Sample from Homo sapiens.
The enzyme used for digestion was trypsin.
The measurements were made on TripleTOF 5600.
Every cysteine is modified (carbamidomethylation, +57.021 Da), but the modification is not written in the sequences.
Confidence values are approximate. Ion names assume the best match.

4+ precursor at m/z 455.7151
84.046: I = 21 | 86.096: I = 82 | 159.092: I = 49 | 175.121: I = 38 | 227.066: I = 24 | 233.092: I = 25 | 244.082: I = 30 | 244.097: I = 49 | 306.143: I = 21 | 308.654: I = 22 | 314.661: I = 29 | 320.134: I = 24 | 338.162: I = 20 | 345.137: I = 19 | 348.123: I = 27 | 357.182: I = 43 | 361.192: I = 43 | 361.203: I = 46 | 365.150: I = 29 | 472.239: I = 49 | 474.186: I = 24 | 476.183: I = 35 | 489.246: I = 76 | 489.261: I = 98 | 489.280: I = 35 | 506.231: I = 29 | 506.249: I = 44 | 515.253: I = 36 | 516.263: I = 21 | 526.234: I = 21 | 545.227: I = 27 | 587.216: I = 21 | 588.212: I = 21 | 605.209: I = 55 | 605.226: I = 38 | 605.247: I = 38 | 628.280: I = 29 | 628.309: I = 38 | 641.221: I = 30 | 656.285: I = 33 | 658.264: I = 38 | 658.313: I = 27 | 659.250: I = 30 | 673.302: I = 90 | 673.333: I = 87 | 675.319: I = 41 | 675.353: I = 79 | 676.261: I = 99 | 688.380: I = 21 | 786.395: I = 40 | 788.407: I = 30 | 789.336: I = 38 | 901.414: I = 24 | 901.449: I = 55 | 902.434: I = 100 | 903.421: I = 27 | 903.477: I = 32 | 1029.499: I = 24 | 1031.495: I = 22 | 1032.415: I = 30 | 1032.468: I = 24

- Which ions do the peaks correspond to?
  b6 = 676.26; y3 = 489.26; imm. L/I = 86.10; imm. W = 159.09; y3-NH3 = 472.24; y2 = 361.20; b5 = 605.23; b7 = 789.34; y1 = 175.12; b4 = 476.18; y5 = 788.41; b9 = 1032.42; y4-NH3 = 658.31; b3 = 348.12; b2 = 233.09; internal TDQE = 474.19; y7 = 1031.50; y7^2 = 516.26; b5-H2O = 587.22

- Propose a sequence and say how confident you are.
  #1 MTDQEAIQDLWQWR	near certain

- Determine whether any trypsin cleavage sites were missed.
  None were missed.

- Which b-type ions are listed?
  b2, b3, b4, b5, b6, b7 and b9.

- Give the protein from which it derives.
  Nucleophosmin (NPM1, P06748), residues 278 to 291.

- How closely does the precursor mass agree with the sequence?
  Calculated m/z: 455.7163; error: -2.5 ppm.